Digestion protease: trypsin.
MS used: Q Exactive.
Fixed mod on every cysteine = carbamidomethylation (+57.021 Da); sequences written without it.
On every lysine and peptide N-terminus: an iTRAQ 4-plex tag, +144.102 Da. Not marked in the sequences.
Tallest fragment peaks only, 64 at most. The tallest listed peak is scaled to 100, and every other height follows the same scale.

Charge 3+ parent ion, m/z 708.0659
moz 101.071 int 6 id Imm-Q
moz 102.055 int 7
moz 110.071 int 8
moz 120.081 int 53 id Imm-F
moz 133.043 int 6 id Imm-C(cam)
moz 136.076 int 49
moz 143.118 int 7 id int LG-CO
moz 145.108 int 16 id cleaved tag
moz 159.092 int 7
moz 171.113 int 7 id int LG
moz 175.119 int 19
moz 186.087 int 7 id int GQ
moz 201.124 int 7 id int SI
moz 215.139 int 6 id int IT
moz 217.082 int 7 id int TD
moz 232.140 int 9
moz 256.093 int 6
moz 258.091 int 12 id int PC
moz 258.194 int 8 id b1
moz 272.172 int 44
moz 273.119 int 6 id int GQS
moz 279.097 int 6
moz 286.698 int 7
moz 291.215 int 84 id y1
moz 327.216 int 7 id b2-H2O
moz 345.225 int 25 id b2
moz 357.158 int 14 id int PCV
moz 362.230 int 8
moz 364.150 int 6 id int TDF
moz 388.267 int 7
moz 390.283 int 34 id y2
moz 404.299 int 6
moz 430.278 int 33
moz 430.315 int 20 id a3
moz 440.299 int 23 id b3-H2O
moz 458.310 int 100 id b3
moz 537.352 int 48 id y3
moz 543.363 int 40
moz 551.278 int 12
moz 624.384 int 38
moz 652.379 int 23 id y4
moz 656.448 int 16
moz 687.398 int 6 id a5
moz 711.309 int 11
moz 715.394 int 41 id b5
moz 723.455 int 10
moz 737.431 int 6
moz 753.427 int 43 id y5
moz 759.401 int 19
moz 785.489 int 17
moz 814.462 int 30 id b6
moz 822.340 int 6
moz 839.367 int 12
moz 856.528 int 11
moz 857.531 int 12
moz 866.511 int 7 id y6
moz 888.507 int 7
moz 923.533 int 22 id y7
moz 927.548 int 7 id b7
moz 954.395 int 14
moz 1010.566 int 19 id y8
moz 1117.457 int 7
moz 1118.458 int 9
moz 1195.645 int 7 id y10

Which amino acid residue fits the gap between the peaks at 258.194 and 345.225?
The residue mass of serine (S) is 87.032, which matches the gap of 87.031.

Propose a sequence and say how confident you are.
LSIPCVLGQSGITDFVK
Estimated probability: 99%

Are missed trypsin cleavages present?
None.

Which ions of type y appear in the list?
y1, y2, y3, y4, y5, y6, y7, y8 and y10.

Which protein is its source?
L-lactate dehydrogenase C chain (Ldhc, P00342), residues 289 to 305.